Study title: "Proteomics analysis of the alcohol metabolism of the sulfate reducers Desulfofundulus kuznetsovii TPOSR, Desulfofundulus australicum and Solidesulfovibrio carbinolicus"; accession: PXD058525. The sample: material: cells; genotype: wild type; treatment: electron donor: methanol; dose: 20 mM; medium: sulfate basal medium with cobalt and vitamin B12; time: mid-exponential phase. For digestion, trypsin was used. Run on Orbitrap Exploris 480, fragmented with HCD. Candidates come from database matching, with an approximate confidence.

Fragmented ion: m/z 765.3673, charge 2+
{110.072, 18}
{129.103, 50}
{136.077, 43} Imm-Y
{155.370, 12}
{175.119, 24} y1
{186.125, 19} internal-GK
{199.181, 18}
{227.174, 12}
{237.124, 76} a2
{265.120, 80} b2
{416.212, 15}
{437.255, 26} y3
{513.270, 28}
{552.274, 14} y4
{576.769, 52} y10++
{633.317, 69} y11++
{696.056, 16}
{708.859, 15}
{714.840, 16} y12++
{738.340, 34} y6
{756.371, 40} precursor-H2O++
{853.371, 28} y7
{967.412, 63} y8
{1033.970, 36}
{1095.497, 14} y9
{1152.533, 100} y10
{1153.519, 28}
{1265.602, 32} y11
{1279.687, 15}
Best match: TYLGKNDADDYVR 99%
Modifications: none; Calculated monoisotopic mass: 1528.7158 Da; Cleavages seen: 10 of 12; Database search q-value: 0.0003; Protein match: Adenylyl-sulfate reductase subunit alpha (aprA, A0A4P6HRV0); Protein positions: 79-91; Precursor neutral mass: 1528.720 Da; Termini: one end was not made by the enzyme